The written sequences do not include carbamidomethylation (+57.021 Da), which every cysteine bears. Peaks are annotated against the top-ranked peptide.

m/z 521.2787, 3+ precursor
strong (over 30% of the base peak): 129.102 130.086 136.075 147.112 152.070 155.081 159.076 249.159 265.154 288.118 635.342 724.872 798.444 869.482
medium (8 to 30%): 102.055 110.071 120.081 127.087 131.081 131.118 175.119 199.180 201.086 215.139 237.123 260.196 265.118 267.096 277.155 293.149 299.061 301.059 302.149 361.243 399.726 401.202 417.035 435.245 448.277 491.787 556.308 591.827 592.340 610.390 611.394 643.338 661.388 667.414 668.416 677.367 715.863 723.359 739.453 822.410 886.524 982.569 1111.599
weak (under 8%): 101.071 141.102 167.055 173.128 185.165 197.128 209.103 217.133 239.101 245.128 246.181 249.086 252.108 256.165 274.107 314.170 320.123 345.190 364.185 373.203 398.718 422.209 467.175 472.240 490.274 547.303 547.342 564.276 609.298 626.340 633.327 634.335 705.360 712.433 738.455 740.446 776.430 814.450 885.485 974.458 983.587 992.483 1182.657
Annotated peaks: -
Peptide: none found
Observed mass: 1560.814 Da

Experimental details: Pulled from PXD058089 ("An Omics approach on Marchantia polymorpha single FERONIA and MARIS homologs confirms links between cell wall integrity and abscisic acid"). Species: Marchantia polymorpha. Sample conditions: run type: fraction series; material: thallus with rhizoids; pooled conditions: Tak-1, Tak-2, Mpfer-1, Mpmri-1; extract: strong cation exchange fractionation; fraction: SCX fraction 8. The protein sample was treated with trypsin for digestion. Instrument: Q Exactive Plus; fragmentation: HCD.